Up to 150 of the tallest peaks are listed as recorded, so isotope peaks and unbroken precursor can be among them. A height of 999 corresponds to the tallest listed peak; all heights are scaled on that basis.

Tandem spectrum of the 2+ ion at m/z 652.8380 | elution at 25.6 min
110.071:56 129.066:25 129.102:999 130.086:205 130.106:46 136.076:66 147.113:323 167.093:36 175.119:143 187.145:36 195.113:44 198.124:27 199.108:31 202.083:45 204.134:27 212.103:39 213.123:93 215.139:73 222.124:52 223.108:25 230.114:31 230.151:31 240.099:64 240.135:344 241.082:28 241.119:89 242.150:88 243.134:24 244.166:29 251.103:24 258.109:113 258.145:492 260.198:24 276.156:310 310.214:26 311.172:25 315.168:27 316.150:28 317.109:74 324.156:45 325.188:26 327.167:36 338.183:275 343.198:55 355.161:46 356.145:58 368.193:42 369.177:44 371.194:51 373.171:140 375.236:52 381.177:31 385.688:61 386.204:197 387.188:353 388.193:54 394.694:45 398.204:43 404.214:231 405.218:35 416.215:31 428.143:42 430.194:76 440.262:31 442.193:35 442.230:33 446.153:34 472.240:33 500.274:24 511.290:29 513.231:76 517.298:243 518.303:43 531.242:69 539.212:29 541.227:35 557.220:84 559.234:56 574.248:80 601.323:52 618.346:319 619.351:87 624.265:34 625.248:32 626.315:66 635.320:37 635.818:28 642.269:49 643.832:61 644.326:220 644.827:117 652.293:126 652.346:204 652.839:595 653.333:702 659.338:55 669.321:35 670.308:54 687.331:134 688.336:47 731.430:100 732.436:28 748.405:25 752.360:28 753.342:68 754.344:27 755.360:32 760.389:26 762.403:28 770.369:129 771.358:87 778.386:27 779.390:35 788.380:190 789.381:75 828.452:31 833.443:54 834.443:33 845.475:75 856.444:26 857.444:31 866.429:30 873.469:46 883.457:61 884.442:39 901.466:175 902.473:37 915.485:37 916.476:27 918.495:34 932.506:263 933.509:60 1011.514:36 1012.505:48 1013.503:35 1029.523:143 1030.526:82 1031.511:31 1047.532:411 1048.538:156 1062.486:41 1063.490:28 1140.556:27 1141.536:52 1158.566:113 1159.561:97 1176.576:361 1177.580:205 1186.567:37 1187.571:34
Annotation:
y1+ +K: 147.113
y2+ +E: 276.156
y3+ +Q: 404.214
y4+ +L: 517.298
y5+ +T: 618.346
y6+ +L: 731.430
y7+ +N: 845.475
y8+ +S: 932.506
y9+ +D: 1047.532
y10+ +E: 1176.576
b2+ +KE: 258.145
b3+ +D: 373.171
b5+ +SN: 574.248
b6+ +L: 687.331
b7+ +T: 788.380
b7++: 394.694
b8+ +L: 901.466
b9+ +Q: 1029.523
b10+ +E: 1158.566
y1-H2O+: 129.102
y1-NH3+: 130.086
y3-H2O+: 386.204
y3-NH3+: 387.188
y4-NH3+: 500.274
y5-NH3+: 601.323
y7-NH3+: 828.452
y8-NH3+: 915.485
b2-H2O+: 240.135
b2-NH3+: 241.119
b3-H2O+: 355.161
b3-NH3+: 356.145
b4-H2O+: 442.193
b5-NH3+: 557.220
b6-H2O+: 669.321
b6-NH3+: 670.308
b7-H2O+: 770.369
b7-NH3+: 771.358
b7-H2O++: 385.688
b8-H2O+: 883.457
b8-NH3+: 884.442
b8-H2O++: 442.230
b9-H2O+: 1011.514
b9-NH3+: 1012.505
b10-H2O+: 1140.556
b10-NH3+: 1141.536
a2+: 230.151
a6+: 659.338
a7+: 760.389
a8+: 873.469
precursor-H2O++: 643.832
precursor-NH3++: 644.326
precursor++: 652.839
int. LT-CO: 187.145
int. SN: 202.083
int. LT: 215.139
int. QE-CO: 230.114
int. QE-H2O: 240.099
int. LQ: 242.150
int. QE: 258.109
int. SNL: 315.168
int. DSN: 317.109
int. TLQ-H2O: 325.188
int. TLQ: 343.198
int. LQE: 371.194
int. SNLT: 416.215
int. DSNL: 430.194
int. EDSN: 446.153
int. TLQE: 472.240
y1-H2O+ 13C: 130.106
y3-NH3+ 13C: 388.193
y3+ 13C: 405.218
y4+ 13C: 518.303
y5+ 13C: 619.351
precursor-NH3++ 13C: 644.827
b6+ 13C: 688.336
y6+ 13C: 732.436
b7+ 13C: 789.381
b8+ 13C: 902.473
y8+ 13C: 933.509
b9-NH3+ 13C: 1013.503
b9+ 13C: 1030.526
y9+ 13C: 1048.538
b10+ 13C: 1159.561
y10+ 13C: 1177.580
Top candidate: KEDSNLTLQEK
Estimated confidence: 99%
Modified residues: none
Chemical formula: C54H93N15O22
Monoisotopic mass: 1303.6620 Da
Matched intensity: 74%
From protein: Ras GTPase-activating-like protein IQGAP1 (IQGAP1, P46940)
Residues: 1445-1455
Protein's organism: Homo sapiens
Stretches of unproven order: none

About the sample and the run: The analysed material came from Homo sapiens. The sample: clinical group: histologically normal; time: adult; material: natural killer cells; extract: SDS-PAGE gel protein fractionation; method: gel fractionation, LTQ Orbitrap Elite; fraction: 19. The peptide ions were fragmented by HCD.